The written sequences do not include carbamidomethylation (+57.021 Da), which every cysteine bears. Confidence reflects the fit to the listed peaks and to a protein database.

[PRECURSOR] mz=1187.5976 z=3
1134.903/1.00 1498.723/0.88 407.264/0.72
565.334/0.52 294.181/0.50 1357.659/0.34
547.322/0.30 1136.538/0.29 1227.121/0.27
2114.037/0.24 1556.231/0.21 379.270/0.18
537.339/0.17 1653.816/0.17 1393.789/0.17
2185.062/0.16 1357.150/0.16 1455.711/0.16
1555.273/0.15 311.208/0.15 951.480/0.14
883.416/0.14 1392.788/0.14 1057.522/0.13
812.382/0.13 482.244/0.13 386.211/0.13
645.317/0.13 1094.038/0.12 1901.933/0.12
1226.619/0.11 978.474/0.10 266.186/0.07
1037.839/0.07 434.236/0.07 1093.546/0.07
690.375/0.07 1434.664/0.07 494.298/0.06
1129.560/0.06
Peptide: SAPPVLPADSSSPAVAPDLFWGTYRPHVYFGMK - 0.90
Modifications: none | Formula: C167H242N40O45S | Calculated mass: 3559.7598 Da | Error: +3.1 ppm | Backbone bonds with an ion: 12 of 32 | Protein's organism: Homo sapiens | Order taken from the database: S1-A2, P3-V5, P7-D9, P13-V15, P17-D18, L19-W21, G22-R25, P26-V28, F30-K33
Peak annotations: {"294.18": "internal-PPV", "407.26": "internal-PPVL", "434.24": "b5-H2O", "482.24": "y4", "537.34": "a6", "547.32": "b6-H2O", "565.33": "b6", "645.32": "y5", "951.48": "y15^2+", "978.47": "y8", "1057.52": "y17^2+", "1134.90": "y31^3+", "1226.62": "y21^2+", "1227.12": "y21^2+ 13C", "1357.15": "y24^2+", "1357.66": "y24^2+ 13C", "1455.71": "y12", "1498.72": "y27^2+", "1555.27": "y28^2+", "1901.93": "y15", "2114.04": "y17", "2185.06": "y18"}

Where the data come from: This sample is of Homo sapiens origin. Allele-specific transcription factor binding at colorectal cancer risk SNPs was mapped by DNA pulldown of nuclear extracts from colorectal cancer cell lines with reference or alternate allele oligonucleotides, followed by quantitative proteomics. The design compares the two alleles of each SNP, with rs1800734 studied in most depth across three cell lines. Fragmentation mode: HCD.